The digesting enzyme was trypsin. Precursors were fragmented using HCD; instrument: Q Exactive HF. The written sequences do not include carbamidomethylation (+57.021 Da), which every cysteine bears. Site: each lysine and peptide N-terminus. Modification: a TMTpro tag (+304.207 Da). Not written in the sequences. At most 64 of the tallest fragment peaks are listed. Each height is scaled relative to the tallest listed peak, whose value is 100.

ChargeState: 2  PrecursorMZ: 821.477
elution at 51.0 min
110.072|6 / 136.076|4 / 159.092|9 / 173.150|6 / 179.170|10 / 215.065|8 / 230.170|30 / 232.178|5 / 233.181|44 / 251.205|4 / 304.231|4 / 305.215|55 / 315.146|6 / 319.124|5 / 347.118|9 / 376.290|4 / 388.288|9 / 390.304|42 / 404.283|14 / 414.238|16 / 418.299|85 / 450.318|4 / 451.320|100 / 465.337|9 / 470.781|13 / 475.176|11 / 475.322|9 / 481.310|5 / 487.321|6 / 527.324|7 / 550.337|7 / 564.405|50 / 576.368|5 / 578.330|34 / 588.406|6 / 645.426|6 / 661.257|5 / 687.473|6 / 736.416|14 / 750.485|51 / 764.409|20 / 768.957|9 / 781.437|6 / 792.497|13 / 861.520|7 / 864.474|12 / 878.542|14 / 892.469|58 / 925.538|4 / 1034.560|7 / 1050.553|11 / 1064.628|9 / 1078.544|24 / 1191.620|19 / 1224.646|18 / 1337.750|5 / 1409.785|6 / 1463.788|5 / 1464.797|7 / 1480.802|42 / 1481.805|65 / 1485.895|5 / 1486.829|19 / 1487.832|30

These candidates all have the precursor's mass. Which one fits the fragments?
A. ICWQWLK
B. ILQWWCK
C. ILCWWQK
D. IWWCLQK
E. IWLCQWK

A fits best. The number of matched b and y ions is 12 for A, 4 for B, 4 for C, 4 for D and 4 for E.

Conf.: 99%
Fragment assignments:
* 159.092 = imm. W
* 305.215 = cleaved tag
* 315.146 = internal-WQ
* 319.124 = internal-CW-CO
* 347.118 = internal-CW
* 390.304 = a1+
* 418.299 = b1+
* 451.320 = y1+
* 475.176 = internal-CWQ
* 550.337 = a2+
* 564.405 = y2+
* 578.330 = b2+
* 661.257 = internal-CWQW
* 736.416 = a3+
* 750.485 = y3+
* 764.409 = b3+
* 861.520 = y4-NH3+
* 864.474 = a4+
* 878.542 = y4+
* 892.469 = b4+
* 1050.553 = a5+
* 1064.628 = y5+
* 1078.544 = b5+
* 1191.620 = b6+
* 1224.646 = y6+